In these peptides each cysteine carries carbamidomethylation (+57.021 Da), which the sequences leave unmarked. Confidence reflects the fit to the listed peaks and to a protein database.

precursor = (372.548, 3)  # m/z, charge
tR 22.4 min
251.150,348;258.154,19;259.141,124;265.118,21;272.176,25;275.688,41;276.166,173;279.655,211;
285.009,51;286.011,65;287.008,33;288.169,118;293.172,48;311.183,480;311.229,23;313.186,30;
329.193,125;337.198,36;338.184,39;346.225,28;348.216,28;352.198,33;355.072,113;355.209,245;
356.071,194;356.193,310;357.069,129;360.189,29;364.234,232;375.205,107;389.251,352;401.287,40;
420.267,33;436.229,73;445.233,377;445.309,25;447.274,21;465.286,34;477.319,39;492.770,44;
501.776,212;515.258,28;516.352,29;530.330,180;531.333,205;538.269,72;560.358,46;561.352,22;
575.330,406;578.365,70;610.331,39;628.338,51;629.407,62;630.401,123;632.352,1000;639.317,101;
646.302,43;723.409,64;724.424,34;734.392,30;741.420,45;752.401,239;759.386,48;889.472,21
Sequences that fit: {"LIHLTYMPK": 0.99}
Molecular formula: C53H86N12O12S
Explained intensity: 23%
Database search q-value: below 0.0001
Species: Myxococcus xanthus
Stretches of unproven order: M7-K9
Ion assignments:
251.150,348 none;258.154,19 none;259.141,124 none;265.118,21 none;272.176,25 none;275.688,41 none;276.166,173 none;279.655,211 none;
285.009,51 none;286.011,65 none;287.008,33 none;288.169,118 none;293.172,48 none;311.183,480 none;311.229,23 none;313.186,30 none;
329.193,125 none;337.198,36 none;338.184,39 none;346.225,28 b3-H2O;348.216,28 none;352.198,33 internal HLT;355.072,113 none;355.209,245 none;
356.071,194 none;356.193,310 none;357.069,129 none;360.189,29 none;364.234,232 b3;375.205,107 y3;389.251,352 none;401.287,40 none;
420.267,33 none;436.229,73 y7-H2O^2;445.233,377 y7^2;445.309,25 none;447.274,21 none;465.286,34 internal IHLT;477.319,39 b4;492.770,44 y8-H2O^2;
501.776,212 y8^2;515.258,28 internal HLTY;516.352,29 none;530.330,180 none;531.333,205 none;538.269,72 y4;560.358,46 b5-H2O;561.352,22 none;
575.330,406 none;578.365,70 b5;610.331,39 none;628.338,51 none;629.407,62 none;630.401,123 none;632.352,1000 none;639.317,101 y5;
646.302,43 none;723.409,64 none;724.424,34 none;734.392,30 y6-H2O;741.420,45 none;752.401,239 y6;759.386,48 none;889.472,21 none

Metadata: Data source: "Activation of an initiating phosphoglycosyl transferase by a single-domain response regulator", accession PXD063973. Sample organism: Myxococcus xanthus DK 1622. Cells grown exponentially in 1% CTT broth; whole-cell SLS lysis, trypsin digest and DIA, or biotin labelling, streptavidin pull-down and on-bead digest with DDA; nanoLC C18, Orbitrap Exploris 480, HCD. Conditions of this sample: strain: DK1622 background; material: cells. Enzymatic digestion was performed using trypsin. Precursors were fragmented using HCD; instrument: Orbitrap Exploris 480.